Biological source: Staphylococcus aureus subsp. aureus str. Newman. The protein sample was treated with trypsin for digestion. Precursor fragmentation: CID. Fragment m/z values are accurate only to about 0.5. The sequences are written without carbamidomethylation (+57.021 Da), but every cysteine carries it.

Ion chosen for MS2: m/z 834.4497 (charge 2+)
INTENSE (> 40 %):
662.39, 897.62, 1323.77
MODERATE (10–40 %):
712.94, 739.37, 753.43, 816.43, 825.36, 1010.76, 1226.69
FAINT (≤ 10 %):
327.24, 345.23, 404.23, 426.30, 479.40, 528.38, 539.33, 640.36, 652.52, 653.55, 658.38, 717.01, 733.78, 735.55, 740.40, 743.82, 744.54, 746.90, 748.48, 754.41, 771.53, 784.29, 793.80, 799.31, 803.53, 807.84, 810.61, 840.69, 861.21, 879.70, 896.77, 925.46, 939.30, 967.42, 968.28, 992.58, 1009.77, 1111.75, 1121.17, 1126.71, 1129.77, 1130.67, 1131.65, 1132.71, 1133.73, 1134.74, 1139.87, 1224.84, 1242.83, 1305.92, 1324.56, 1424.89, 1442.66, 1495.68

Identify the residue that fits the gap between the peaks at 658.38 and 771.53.
Difference 113.15, in line with leucine or isoleucine (L/I) (residue mass 113.08).

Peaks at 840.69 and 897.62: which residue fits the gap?
Taking the difference yields 56.93, in agreement with glycine (G), residue mass 57.02.

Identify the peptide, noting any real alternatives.
1) TAATPSEIGSTLIEAAK[Label:13C(6)15N(2)] 0.99

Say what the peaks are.
327.24: b(4)-H2O+, 345.23: b(4)+, 426.30: y(4)+, 539.33: y(5)+, 640.36: b(7)-H2O+, 652.52: y(6)+, 658.38: b(7)+, 662.39: y(13)++, 712.94: y(14)++, 735.55: y(7)-H2O+, 739.37: y(15)-H2O++, 753.43: y(7)+ or b(8)-H2O+, 771.53: b(8)+, 810.61: b(9)-H2O+, 825.36: precursor-H2O++, 840.69: y(8)+, 879.70: y(9)-H2O+, 897.62: y(9)+, 1010.76: y(10)+, 1111.75: b(12)-H2O+, 1129.77: b(12)+, 1139.87: y(11)+, 1224.84: b(13)-H2O+, 1226.69: y(12)+, 1242.83: b(13)+, 1305.92: y(13)-H2O+, 1323.77: y(13)+

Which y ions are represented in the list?
y4, y5, y6, y8, y9, y10, y11, y12, y13 and y14.

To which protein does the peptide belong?
Succinate--CoA ligase [ADP-forming] subunit alpha (sucD, P66866), residues 273 to 289.

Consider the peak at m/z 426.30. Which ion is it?
Peak m/z 426.30 -> y(4)+: the last 4 residues (EAAK), charge 1+.